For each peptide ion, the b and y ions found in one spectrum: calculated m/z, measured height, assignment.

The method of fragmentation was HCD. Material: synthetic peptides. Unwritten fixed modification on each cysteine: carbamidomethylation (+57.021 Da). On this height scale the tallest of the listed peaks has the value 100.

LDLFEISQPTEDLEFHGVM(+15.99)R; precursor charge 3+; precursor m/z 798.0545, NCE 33
175.119;55 <y1+>,
229.118;60 <b2+>,
322.154;4 <y2+>,
342.202;44 <b3+>,
478.244;34 <y4+>,
615.303;26 <y5+>,
618.313;17 <b5+>,
675.311;10 <y11++>,
723.838;100 <y12++>,
762.372;20 <y6+>,
831.383;15 <y14++>,
887.925;9 <y15++>,
891.414;14 <y7+>,
946.488;6 <b8+>,
986.470;7 <b17++>,
1004.498;16 <y8+>,
1119.525;18 <y9+>,
1248.568;10 <y10+>,
1349.615;9 <y11+>,
1446.668;52 <y12+>

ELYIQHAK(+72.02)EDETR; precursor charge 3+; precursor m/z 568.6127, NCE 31
175.119;30 <y1+>,
243.134;34 <b2+>,
260.622;3 <y4++>,
276.167;80 <y2+>,
325.143;1 <y5++>,
405.209;41 <y3+>,
425.201;4 <y6++>,
428.222;3 <b7++>,
460.720;8 <y7++>,
520.236;48 <y4+>,
529.249;100 <y8++>,
593.278;39 <y9++>,
649.279;47 <y5+>,
649.820;83 <y10++>,
650.314;79 <b10++>,
731.352;89 <y11++>,
787.894;6 <y12++>,
849.395;53 <y6+>,
920.432;75 <y7+>,
1057.491;50 <y8+>,
1185.549;10 <y9+>,
1298.634;1 <y10+>,
1299.622;2 <b10+>

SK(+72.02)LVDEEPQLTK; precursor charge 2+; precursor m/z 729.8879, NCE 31
147.113;7 <y1+>,
248.160;9 <y2+>,
288.155;100 <b2+>,
361.245;7 <y3+>,
401.239;55 <b3+>,
489.303;1 <y4+>,
500.308;6 <b4+>,
586.356;42 <y5+>,
615.335;2 <b5+>,
715.398;9 <y6+>,
844.441;13 <y7+>,
873.420;1 <b7+>,
959.468;35 <y8+>,
970.473;1 <b8+>,
1058.536;35 <y9+>,
1098.531;1 <b9+>,
1171.620;30 <y10+>,
1211.615;1 <b10+>

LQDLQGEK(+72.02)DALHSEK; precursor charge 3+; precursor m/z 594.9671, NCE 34
147.113;40 <y1+>,
242.150;55 <b2+>,
250.627;2 <y4++>,
276.155;7 <y2+>,
342.687;2 <y6++>,
357.177;61 <b3+>,
363.187;52 <y3+>,
400.201;3 <y7++>,
470.261;6 <b4+>,
500.246;66 <y4+>,
500.259;66 <y8++>,
564.780;72 <y9++>,
585.786;13 <b10++>,
593.291;32 <y10++>,
598.320;2 <b5+>,
613.330;26 <y5+>,
657.320;16 <y11++>,
684.367;32 <y6+>,
713.862;10 <y12++>,
754.373;2 <b13++>,
771.376;17 <y13++>,
784.384;3 <b7+>,
799.394;58 <y7+>,
818.894;3 <b14++>,
835.405;7 <y14++>,
999.511;50 <y8+>,
1128.553;16 <y9+>,
1185.575;100 <y10+>,
1313.633;9 <y11+>,
1426.717;2 <y12+>

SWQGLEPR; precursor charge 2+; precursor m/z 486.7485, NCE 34
175.119;42 <y1+>,
272.172;79 <y2+>,
274.119;42 <b2+>,
401.214;7 <y3+>,
402.177;3 <b3+>,
514.298;8 <y4+>,
571.320;88 <y5+>,
699.378;100 <y6+>

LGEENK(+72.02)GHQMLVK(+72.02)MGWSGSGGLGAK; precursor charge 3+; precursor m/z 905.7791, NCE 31
138.089;2 <y3++>,
147.113;27 <y1+>,
171.113;14 <b2+>,
218.150;5 <y2+>,
275.171;7 <y3+>,
300.155;7 <b3+>,
388.255;4 <y4+>,
445.277;8 <y5+>,
460.235;10 <y10++>,
469.222;13 <b8++>,
502.298;15 <y6+>,
554.266;5 <y12++>,
589.330;7 <y7+>,
598.772;24 <b10++>,
646.352;52 <y8+>,
654.324;62 <y13++>,
655.314;24 <b11++>,
704.848;6 <b12++>,
733.384;76 <y9+>,
760.401;1 <y15++>,
804.906;5 <b13++>,
870.426;7 <b14++>,
919.463;41 <y10+>,
937.437;21 <b8+>,
958.479;5 <y18++>,
976.485;100 <y11+>,
1035.493;4 <b17++>,
1065.496;17 <b9+>,
1087.048;10 <y20++>,
1107.520;56 <b19++>,
1107.525;56 <y12+>,
1196.536;20 <b10+>,
1208.591;8 <y22++>,
1249.594;2 <b23++>,
1301.623;5 <y24++>,
1307.641;5 <y13+>,
1309.620;21 <b11+>,
1406.710;9 <y14+>,
1408.689;50 <b12+>,
1608.805;11 <b13+>,
1796.867;2 <b15+>

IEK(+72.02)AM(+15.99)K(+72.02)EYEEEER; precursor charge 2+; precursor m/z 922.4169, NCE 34
175.119;100 <y1+>,
243.134;20 <b2+>,
304.162;23 <y2+>,
433.204;20 <y3+>,
443.250;60 <b3+>,
514.287;10 <b4+>,
562.247;27 <y4+>,
691.289;35 <y5+>,
701.296;16 <y10++>,
854.353;87 <y6+>,
983.395;80 <y7+>,
1183.511;84 <y8+>,
1330.547;35 <y9+>,
1401.584;55 <y10+>